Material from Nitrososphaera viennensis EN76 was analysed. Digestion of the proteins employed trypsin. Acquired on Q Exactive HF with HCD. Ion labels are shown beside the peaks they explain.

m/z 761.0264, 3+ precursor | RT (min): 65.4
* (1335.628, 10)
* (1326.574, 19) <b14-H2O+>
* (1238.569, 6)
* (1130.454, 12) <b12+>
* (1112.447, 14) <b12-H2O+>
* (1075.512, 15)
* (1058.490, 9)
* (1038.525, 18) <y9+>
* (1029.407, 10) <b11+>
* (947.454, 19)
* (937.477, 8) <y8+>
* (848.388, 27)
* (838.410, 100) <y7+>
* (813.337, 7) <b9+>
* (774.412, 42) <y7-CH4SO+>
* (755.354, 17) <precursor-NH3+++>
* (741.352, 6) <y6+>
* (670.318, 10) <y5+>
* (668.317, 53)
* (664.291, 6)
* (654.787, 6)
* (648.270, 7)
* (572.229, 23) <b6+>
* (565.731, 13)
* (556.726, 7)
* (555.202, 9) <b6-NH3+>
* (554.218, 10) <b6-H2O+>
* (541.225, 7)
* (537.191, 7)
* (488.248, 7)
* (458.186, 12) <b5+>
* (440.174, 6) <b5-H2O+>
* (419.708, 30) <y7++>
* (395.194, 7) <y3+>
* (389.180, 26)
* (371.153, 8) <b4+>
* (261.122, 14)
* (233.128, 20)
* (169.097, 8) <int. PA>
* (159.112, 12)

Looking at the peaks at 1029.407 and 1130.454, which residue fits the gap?
Subtraction gives 101.047, which matches the residue mass of threonine (T) (101.048).

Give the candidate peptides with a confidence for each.
PSADSNPGSTDTITVPAFQM[Oxidation]TK
How sure: 99%

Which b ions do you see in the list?
b4, b5, b6, b9, b11 and b12.